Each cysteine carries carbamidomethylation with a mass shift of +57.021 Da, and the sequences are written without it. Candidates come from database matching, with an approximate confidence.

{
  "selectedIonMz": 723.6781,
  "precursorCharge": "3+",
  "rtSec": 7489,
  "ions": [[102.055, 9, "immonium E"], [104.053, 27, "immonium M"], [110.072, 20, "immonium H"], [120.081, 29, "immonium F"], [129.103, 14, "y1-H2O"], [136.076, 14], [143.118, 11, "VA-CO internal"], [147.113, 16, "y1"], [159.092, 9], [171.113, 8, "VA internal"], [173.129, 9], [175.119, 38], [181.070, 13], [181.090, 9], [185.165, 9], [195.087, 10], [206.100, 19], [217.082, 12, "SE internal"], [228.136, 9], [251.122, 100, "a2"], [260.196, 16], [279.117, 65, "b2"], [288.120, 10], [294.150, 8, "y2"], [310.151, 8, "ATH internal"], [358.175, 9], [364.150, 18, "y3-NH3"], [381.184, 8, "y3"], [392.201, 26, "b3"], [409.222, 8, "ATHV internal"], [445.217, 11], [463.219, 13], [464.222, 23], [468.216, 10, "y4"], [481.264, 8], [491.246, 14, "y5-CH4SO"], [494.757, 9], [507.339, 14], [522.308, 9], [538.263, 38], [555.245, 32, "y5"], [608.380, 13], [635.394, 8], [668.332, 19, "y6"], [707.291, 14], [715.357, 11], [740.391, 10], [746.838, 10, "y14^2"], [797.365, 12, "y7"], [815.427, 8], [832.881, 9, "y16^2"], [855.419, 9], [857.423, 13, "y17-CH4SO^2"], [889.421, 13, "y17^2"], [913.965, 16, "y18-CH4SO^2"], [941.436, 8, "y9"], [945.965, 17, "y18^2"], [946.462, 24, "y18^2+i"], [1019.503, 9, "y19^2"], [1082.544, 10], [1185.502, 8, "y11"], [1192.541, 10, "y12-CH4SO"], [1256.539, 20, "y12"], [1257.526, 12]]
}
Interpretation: MFLLATHVAEDGSEISSSM(ox)K [0.99]
Mods: oxidation on M19
Molecular formula: C92H149N23O33S2
Calculated mass: 2168.0130 Da
Mass error: -0.2 ppm
Bond coverage: 15 of 19
From protein: ARF like GTPase 9 (ARL9, A0A8V0XLE9)
Position in protein: 186-205
Protein's organism: Gallus gallus
Order taken from the database: A5-T6, H7-V8, E10-D11, G12-S13

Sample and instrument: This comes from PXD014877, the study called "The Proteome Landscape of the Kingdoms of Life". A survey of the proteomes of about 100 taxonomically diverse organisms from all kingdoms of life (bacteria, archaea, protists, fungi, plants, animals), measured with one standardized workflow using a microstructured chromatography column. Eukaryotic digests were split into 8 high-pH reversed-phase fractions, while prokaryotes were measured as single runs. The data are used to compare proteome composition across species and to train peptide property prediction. Enzymatic digestion was performed using trypsin. Setup: Q Exactive, HCD.